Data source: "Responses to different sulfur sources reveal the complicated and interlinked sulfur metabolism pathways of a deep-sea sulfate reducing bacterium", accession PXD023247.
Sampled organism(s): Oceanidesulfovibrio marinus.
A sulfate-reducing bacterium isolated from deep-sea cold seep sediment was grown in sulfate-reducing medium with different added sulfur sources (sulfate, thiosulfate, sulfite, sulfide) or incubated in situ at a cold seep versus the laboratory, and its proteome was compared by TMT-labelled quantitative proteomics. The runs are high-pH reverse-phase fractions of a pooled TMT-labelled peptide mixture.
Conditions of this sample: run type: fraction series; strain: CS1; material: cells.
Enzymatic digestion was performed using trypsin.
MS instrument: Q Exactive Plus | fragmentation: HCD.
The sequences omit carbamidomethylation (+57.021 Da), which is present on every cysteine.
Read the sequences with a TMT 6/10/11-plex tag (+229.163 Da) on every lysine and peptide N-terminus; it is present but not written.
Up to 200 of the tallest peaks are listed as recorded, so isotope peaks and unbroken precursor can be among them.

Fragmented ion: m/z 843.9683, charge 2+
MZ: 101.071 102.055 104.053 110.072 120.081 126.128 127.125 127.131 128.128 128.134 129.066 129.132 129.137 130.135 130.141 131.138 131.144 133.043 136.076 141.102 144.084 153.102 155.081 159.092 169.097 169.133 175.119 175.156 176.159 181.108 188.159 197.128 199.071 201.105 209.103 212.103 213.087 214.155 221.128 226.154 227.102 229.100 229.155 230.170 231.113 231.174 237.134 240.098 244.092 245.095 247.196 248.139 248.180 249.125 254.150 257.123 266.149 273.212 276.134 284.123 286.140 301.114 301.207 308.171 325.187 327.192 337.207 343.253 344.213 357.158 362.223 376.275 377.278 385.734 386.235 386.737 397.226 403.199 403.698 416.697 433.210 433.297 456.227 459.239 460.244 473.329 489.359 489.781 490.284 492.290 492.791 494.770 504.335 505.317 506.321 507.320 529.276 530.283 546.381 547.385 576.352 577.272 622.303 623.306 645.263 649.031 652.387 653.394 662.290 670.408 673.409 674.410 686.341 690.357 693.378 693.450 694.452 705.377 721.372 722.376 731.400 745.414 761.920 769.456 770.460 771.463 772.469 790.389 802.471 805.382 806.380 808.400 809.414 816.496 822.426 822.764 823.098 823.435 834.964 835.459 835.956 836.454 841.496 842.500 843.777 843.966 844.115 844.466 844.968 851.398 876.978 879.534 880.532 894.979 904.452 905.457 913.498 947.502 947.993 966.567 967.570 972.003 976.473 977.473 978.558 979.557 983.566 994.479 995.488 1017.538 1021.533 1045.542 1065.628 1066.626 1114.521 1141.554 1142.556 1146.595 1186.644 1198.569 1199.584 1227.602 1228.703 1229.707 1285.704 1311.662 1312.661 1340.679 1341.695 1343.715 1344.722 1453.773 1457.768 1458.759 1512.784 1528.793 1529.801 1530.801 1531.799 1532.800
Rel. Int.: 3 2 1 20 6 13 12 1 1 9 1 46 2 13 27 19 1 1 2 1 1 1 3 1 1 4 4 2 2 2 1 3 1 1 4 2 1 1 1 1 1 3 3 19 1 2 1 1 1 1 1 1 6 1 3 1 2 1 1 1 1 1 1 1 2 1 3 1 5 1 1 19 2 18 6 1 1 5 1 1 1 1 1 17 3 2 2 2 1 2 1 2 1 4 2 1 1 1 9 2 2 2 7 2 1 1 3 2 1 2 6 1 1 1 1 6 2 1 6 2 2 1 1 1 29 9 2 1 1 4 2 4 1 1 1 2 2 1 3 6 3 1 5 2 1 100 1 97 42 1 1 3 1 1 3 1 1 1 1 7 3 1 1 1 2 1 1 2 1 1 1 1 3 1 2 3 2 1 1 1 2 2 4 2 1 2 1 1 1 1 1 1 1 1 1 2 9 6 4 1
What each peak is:
  376.275 y1
  489.359 y2
  546.381 y3
  693.450 y4
  879.534 y5
  966.567 y6
  1065.628 y7
  1228.703 y8
  1343.715 y9
  344.213 b1
  459.239 b2
  622.303 b3
  721.372 b4
  808.400 b5
  994.479 b6
  1141.554 b7
  1198.569 b8
  1311.662 b9
  790.389 b5-H2O
  976.473 b6-H2O
  693.378 a4
  834.964 prec-H2O++
  835.459 prec-NH3++
  843.966 prec++
  120.081 immonium F
  136.076 immonium Y
  159.092 immonium W
  230.170 whole tag
  126.128 reporter ion
  127.125 reporter ion
  127.131 reporter ion
  128.128 reporter ion
  128.134 reporter ion
  129.132 reporter ion
  129.137 reporter ion
  130.135 reporter ion
  130.141 reporter ion
  131.138 reporter ion
  131.144 reporter ion
  231.174 whole tag iso1
  377.278 y1 iso1
  460.244 b2 iso1
  547.385 y3 iso1
  623.306 b3 iso1
  694.452 y4 iso1
  722.376 b4 iso1
  835.956 prec-NH3++ iso1
  836.454 prec-NH3++ iso2
  844.466 prec++ iso1
  844.968 prec++ iso2
  880.532 y5 iso1
  967.570 y6 iso1
  977.473 b6-H2O iso1
  995.488 b6 iso1
  1066.626 y7 iso1
  1142.556 b7 iso1
  1229.707 y8 iso1
  1312.661 b9 iso1
  1344.722 y9 iso1
Best hit: NDYVSWFGLK
Reliability: near certain
Formula: C75[13C]8H121N15[15N]2O20
Monoisotopic mass: 1685.9183 Da
Bond coverage: 9 of 9
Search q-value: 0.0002
From protein: Tetratricopeptide repeat-containing protein (DQK91_15365, A0A6P1ZDR7)
Residues whose order the peaks leave open: none